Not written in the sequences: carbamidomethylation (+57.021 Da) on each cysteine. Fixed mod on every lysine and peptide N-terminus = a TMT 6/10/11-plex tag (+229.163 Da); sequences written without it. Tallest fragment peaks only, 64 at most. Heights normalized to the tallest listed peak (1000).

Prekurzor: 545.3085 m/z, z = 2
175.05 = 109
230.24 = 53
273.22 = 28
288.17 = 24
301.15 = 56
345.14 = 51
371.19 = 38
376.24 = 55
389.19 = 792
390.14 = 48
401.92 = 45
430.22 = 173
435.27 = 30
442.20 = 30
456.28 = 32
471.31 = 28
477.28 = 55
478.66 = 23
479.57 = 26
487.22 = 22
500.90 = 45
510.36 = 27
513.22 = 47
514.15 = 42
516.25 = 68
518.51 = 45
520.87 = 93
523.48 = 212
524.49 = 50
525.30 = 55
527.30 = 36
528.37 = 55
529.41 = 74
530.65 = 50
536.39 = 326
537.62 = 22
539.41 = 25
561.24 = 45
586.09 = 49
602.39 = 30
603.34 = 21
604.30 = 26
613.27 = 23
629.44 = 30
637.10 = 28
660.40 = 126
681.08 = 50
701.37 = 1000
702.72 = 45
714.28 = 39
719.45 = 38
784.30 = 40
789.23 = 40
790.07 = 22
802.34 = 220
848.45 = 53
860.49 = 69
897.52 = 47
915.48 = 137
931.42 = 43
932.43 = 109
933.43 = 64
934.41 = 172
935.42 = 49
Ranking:
- AEVGDTIR (prob. 99%)
Modified residues: only the fixed ones
Chemical formula: C43[13C]4H81N12[15N]O16
Error: -0.4 ppm
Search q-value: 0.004
Taxon: Homo sapiens
Observed mass: 1088.602 Da
Order taken from the database: G4-D5
Explained peaks: 175.05 -> y1 | 273.22 -> a1 | 288.17 -> y2 | 301.15 -> b1 | 371.19 -> y3-H2O | 389.19 -> y3 | 390.14 -> y3 iso1 | 430.22 -> b2 | 487.22 -> y4-NH3 | 529.41 -> b3 | 536.39 -> precursor-H2O++ | 561.24 -> y5 | 660.40 -> y6 | 701.37 -> b5 | 784.30 -> b6-H2O | 802.34 -> b6 | 897.52 -> b7-H2O | 915.48 -> b7

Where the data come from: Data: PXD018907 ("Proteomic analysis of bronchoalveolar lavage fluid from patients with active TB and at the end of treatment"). The sample was prepared from Homo sapiens. Sample conditions: material: bronchoalveolar lavage fluid supernatant; mixed groups: active TB pretreatment and end of treatment in one TMT set; extract: albumin and IgG depleted, C18 StageTip fractionated peptides; fraction: fraction 2. Cleaved with trypsin. Note that the data were acquired on Orbitrap Fusion Lumos with CID fragmentation. Fragment m/z values are accurate only to about 0.5.